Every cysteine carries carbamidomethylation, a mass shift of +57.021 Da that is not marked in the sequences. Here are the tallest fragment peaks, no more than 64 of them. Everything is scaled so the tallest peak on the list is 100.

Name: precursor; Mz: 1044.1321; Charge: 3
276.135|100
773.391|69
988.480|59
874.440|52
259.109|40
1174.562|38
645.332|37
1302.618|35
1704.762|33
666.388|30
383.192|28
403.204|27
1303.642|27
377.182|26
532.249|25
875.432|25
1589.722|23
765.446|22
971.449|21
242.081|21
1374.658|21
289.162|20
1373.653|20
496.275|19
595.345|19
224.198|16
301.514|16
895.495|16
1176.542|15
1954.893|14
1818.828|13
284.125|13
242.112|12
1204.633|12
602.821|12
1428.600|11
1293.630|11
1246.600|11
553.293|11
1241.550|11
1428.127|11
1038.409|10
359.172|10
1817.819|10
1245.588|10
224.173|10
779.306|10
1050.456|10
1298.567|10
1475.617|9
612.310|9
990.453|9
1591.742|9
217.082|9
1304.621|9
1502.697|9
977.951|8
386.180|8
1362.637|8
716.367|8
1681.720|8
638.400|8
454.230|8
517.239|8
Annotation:
y(2): 289.162
y(3): 403.204
y(4): 532.249
y(5): 645.332
y(6): 716.367
y(7): 773.391
y(8): 874.440
y(9): 988.480
y(10): 1174.562
y(11): 1245.588
y(12): 1302.618
y(13): 1373.653
y(14): 1502.697
y(15): 1589.722
y(16): 1704.762
y(17): 1817.819
y(18): 1954.893
y(18)++: 977.951
y(21)++: 1176.542
y(23)++: 1298.567
y(26)++: 1428.127
b(2): 276.135
b(3): 377.182
y(3)-NH3: 386.180
y(9)-NH3: 971.449
b(2)-NH3: 259.109
b(3)-H2O: 359.172
b(5)-H2O: 517.239
int. ES: 217.082
y(11) M+1: 1246.600
y(13) M+1: 1374.658
y(17) M+1: 1818.828
Proposed peptide: FQTSAN(+0.98)ESFYHIDSEAGAWNTGAIENNR
Conf.: low, 40%
Other candidates: FQTSAN(+0.98)ESFYHIDSEAGAWNTGALENNR, low, 40%; other, very low, 20%
Neutral mass: 3129.374 Da

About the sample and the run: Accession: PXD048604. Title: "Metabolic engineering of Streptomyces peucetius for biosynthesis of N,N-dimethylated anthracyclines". Taxonomy: Streptomyces peucetius subsp. caesius. The protease used was trypsin. Mass spectrometer: Q Exactive HF. Fragmentation method: HCD.